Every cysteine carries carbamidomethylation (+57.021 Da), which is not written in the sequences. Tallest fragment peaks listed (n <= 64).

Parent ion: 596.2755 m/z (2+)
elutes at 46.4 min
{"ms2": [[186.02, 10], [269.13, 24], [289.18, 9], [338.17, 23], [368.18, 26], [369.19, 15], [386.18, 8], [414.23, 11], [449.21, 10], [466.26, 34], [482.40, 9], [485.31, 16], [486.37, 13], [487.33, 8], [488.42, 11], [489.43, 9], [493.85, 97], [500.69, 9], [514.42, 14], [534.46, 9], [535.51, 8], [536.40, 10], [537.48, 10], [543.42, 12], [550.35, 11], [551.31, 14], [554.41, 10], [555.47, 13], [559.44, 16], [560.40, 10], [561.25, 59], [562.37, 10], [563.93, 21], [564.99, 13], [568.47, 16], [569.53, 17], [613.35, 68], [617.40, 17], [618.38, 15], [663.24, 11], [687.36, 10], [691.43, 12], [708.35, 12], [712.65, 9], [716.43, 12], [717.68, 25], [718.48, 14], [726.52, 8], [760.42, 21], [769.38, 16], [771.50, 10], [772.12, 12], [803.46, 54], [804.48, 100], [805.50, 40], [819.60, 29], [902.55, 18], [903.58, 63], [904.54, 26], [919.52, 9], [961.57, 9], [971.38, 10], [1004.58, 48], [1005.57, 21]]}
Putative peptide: ETSNFFQYR (confident)
Mods: none
Intensity explained: 20%
Precursor neutral mass: 1190.536 Da
Order not shown by the fragments: E1-T2, S3-N4, Y8-R9
Peak labels:
ion	m/z
y4	613.35
b5-H2O	561.25
y3	466.26
y2	338.17
y5	760.42
b6-H2O	708.35
b4-H2O	414.23
y3-NH3	449.21
b5-H2O 13C	562.37
y7	961.57
b6	726.52

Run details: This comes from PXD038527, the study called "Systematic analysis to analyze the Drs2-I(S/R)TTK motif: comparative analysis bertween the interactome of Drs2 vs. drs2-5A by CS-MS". Organism: Saccharomyces cerevisiae. Sample details: material: cells; treatment: DSSO crosslinking 2.5 mM; extract: GFP-Trap pull-down. Cleaved with trypsin. Instrument = LTQ Orbitrap Velos; fragmentation = CID. Fragment m/z values are accurate only to about 0.5.